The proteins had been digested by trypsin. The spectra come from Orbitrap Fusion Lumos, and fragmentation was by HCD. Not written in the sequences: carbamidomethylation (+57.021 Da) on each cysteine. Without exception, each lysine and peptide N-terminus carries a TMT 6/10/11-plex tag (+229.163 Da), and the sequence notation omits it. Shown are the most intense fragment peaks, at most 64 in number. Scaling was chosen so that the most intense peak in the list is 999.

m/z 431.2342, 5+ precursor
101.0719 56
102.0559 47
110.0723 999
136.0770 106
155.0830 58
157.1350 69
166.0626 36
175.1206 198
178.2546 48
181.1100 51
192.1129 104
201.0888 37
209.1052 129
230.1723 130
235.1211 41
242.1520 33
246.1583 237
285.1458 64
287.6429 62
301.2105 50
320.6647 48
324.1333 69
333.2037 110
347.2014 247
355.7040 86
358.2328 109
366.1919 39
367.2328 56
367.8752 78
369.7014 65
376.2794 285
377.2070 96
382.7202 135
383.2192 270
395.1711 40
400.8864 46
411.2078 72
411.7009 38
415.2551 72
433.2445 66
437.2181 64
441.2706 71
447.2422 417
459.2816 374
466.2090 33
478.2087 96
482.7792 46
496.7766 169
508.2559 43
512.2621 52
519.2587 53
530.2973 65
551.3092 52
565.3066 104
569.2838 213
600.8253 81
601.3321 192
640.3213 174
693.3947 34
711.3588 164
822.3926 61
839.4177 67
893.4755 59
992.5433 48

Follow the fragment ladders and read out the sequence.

The neutral mass of the precursor (m/z 431.2342, 5+) is 2151.135 Da.

y ions: C-terminus first, starting mass water plus a proton (19.018):
y1 175.1206: +156.1028 = R
y2 246.1583: +71.0377 = A
y3 383.2192: +137.0609 = H
y4 512.2621: +129.0429 = E
y5 569.2838: +57.0217 = G
y6 640.3213: +71.0375 = A
y7 711.3588: +71.0375 = A
y8 839.4177: +128.0589 = Q
Gap between the last y ion and the whole peptide (MH+): 1312.72 = a gap, not read here

The b series goes from the N-terminus, and its starting value is a proton (1.007):
b1 301.2105: +300.2032 = A with the terminal +229.16
b2 358.2328: +57.0223 = G
b3 459.2816: +101.0488 = T
b5 693.3947: +234.1131 = possibly A + Y, or F + S, or H + P (order not shown)
b7 893.4755: +200.0808 = possibly A + E (order not shown)
b8 992.5433: +99.0678 = V

From b 992.5433, y 839.4177 and the neutral mass: 321.19 = a gap, not read here

Combined: AGT<234.1131><200.0808>V<321.19>QAAGEHAR. These steps give only the mass of each gap.

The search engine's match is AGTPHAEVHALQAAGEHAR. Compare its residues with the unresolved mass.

234.1131: PH, 234.112 by calculation
200.0808: AE, 200.080 by calculation
321.19: HAL, 321.180 by calculation
The whole peptide comes to 2151.114 Da, against 2151.135 measured.

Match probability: 99%
Fragment ions:
110.0723  immonium H
447.2422  b7(2+)
459.2816  b3
383.2192  y3
347.2014  b5(2+)
246.1583  y2
569.2838  y5
175.1206  y1
640.3213  y6
496.7766  b8(2+)
711.3588  y7
382.7202  b6(2+)
230.1723  cleaved tag
209.1052  internal HA
358.2328  b2
192.1129  y3(2+)
565.3066  b9(2+)
377.2070  b9(3+)
600.8253  b10(2+)
411.2078  y8-18(2+)
441.2706  b3-18
324.1333  internal GEH
839.4177  y8
437.2181  internal HAEV
285.1458  y5(2+)
822.3926  y8-17
893.4755  b7
101.0719  immonium Q
512.2621  y4
181.1100  internal HA-28
301.2105  b1
320.6647  y6(2+)
992.5433  b8
102.0559  immonium E
400.8864  b10(3+)
235.1211  internal PH
395.1711  internal AGEH
366.1919  y3-17
411.7009  y8-17(2+)
201.0888  internal AE
693.3947  b5
242.1520  internal LQ